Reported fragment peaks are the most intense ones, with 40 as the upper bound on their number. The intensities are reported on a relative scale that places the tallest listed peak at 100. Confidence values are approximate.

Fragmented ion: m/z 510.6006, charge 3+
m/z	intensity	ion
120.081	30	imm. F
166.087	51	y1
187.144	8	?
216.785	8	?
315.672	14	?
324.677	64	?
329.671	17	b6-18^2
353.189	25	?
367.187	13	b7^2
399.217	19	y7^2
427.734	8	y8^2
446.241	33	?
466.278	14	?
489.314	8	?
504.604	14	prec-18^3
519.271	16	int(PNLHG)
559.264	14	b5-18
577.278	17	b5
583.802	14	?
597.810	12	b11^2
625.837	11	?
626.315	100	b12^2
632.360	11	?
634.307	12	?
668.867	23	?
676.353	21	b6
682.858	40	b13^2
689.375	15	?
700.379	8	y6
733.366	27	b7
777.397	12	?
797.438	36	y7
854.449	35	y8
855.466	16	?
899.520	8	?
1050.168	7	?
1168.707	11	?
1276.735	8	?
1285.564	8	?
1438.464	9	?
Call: GGPHK(succ)VGPNLHGIF (prob. 90%)
Formula: C70H104N20O19
Precursor error: +0.9 ppm
Backbone bonds with an ion: 7 of 13
Protein match: Cytochrome c isoform 1 (CYC1, P00044)
Measured neutral mass: 1528.780 Da
Residues whose order the peaks leave open: G1-K5, N9-H11

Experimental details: The material is from Saccharomyces cerevisiae. Experimental condition: material: mitochondria (mitoplasts); genotype: wild type; extract: anti-succinyllysine enrichment. The peptides come from proteins digested with trypsin. Mass spectrometer: LTQ Orbitrap Elite. Fragmentation method: HCD.